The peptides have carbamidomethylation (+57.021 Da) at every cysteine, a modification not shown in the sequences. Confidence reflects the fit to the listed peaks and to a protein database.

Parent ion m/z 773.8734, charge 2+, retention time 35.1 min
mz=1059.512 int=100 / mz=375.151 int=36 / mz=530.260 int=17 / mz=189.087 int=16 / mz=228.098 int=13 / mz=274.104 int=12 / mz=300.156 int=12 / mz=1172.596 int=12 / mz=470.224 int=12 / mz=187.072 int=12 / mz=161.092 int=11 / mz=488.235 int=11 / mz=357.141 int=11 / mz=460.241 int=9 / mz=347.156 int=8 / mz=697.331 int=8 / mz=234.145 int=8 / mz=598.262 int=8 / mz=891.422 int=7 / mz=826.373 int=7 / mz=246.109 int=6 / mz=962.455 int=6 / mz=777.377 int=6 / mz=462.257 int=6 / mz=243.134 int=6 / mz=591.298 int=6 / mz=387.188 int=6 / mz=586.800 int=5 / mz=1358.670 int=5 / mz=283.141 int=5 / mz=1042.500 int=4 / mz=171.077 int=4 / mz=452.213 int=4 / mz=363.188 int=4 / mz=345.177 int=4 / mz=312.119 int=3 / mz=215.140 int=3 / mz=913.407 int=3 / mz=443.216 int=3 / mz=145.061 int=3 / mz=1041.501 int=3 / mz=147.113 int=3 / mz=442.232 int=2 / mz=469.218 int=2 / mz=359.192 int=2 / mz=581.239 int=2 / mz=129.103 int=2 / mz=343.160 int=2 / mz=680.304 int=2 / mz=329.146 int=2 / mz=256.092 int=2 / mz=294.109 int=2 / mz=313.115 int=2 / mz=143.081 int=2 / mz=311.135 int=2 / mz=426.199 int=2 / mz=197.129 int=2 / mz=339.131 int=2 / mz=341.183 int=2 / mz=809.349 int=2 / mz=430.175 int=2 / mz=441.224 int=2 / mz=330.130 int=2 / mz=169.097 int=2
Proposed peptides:
1. TSGELPANWEVESK, almost certain
Elemental formula: C67H103N17O25
Intensity explained: 88%
Order not shown by the fragments: T1-S2
Fragment annotation: {"129.103": "y1-H2O", "145.061": "internal-SG", "147.113": "y1", "161.092": "a2", "169.097": "internal-PA", "171.077": "b2-H2O", "187.072": "internal-GE", "189.087": "b2", "215.140": "internal-EL-CO", "228.098": "b3-H2O", "234.145": "y2", "243.134": "internal-EL", "246.109": "b3", "256.092": "internal-SGE-H2O", "274.104": "internal-SGE", "283.141": "internal-PAN", "300.156": "internal-GEL", "345.177": "y3-H2O", "347.156": "a4", "357.141": "b4-H2O", "363.188": "y3", "375.151": "b4", "387.188": "internal-SGEL", "430.175": "internal-NWE", "460.241": "a5", "462.257": "y4", "469.218": "internal-PANW", "470.224": "b5-H2O", "488.235": "b5", "530.260": "y9^2+", "586.800": "y10^2+", "591.298": "y5", "598.262": "internal-PANWE", "697.331": "internal-PANWEV", "777.377": "y6", "891.422": "y7", "962.455": "y8", "1041.501": "y9-H2O", "1059.512": "y9", "1172.596": "y10", "1358.670": "y12"}

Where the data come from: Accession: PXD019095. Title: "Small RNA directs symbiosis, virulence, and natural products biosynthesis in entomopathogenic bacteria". The biological material was derived from Photorhabdus laumondii. Digestion of the proteins employed trypsin. MS instrument: Q Exactive.